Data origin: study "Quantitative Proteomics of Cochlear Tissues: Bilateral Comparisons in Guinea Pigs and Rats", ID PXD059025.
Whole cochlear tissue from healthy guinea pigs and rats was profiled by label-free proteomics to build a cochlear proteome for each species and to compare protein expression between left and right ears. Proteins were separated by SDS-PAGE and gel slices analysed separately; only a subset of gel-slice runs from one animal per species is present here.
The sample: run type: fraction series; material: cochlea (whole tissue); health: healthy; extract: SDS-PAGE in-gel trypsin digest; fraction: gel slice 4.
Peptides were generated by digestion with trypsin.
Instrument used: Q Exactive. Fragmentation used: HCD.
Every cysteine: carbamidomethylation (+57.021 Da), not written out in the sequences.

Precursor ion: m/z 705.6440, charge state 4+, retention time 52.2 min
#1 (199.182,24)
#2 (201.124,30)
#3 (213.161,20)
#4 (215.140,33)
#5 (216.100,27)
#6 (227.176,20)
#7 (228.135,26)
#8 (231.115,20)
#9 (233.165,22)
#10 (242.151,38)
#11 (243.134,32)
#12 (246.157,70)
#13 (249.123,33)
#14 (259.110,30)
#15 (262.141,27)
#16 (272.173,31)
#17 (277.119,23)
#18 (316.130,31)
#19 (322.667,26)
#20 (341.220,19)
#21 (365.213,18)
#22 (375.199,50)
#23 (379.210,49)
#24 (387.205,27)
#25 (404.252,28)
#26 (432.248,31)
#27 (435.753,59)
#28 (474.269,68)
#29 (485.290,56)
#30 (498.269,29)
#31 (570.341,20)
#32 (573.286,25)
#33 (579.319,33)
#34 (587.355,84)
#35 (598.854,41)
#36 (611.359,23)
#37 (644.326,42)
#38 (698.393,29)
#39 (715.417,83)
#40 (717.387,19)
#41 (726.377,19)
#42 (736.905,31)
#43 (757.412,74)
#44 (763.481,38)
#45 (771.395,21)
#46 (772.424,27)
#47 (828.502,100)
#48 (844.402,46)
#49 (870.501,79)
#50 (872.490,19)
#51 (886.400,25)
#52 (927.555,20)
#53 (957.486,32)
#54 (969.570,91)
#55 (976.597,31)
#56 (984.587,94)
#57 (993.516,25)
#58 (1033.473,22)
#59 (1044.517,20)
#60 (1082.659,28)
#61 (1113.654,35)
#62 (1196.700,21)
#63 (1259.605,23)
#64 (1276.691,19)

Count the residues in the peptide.
The peptide is 26 residues long.

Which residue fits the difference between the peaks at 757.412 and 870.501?
That is a gap of 113.089, so it matches leucine or isoleucine (L/I) (residue mass 113.084).

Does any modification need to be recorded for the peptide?
No, there is none to report.

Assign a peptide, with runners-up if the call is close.
AHNIHALLVIGGFEAYEGVLQLVEAR - almost certain

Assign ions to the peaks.
246.16 is y2, 375.20 is y3, 474.27 is y4, 587.36 is y5, 715.42 is y6, 828.50 is y7, 927.56 is y8, 984.59 is y9, 1276.69 is y11, 573.29 is b5, 644.33 is b6, 322.67 is b6 2+, 757.41 is b7, 379.21 is b7 2+, 870.50 is b8, 435.75 is b8 2+, 969.57 is b9, 485.29 is b9 2+, 1082.66 is b10, 570.34 is b11 2+, 1196.70 is b12, 598.85 is b12 2+, 736.91 is b14 2+, 772.42 is b15 2+, 698.39 is y6-NH3, 199.18 is internal LL-CO, 213.16 is internal LV, 227.18 is internal LL, 228.14 is internal NI, 242.15 is internal LQ, 249.12 is internal FE-CO, 259.11 is internal FE-H2O, 277.12 is internal FE, 341.22 is internal VLQ

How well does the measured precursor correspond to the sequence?
Compared with the calculated m/z (705.6355), the error amounts to +12.0 ppm.

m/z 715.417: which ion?
That's y6 at m/z 715.417, in other words the last 6 residues (QLVEAR), charge 1+.